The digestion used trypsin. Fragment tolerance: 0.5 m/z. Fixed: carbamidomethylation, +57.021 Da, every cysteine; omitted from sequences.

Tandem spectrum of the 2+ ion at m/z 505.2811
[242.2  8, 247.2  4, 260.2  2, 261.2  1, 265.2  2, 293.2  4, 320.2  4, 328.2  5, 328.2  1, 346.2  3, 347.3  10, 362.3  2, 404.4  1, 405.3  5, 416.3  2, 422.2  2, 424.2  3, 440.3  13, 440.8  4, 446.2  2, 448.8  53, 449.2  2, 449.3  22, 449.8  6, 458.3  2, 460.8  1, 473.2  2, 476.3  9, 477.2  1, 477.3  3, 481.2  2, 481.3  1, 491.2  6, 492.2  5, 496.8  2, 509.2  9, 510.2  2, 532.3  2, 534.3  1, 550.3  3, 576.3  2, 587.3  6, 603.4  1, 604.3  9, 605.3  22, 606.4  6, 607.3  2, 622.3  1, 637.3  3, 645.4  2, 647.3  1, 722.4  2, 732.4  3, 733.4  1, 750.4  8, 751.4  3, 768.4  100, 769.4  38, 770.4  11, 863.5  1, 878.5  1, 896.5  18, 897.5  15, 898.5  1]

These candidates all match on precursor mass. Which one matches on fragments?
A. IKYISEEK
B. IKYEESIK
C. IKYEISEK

Candidate B, IKYEESIK.

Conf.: 99%
Peak assignments:
347.3  y3
476.3  y4
605.3  y5
768.4  y6
896.5  y7
448.8  y7++
405.3  b3
587.3  y5-H2O
645.4  b5-H2O
732.4  b6-H2O
477.2  y4 isotope
606.4  y5 isotope
769.4  y6 isotope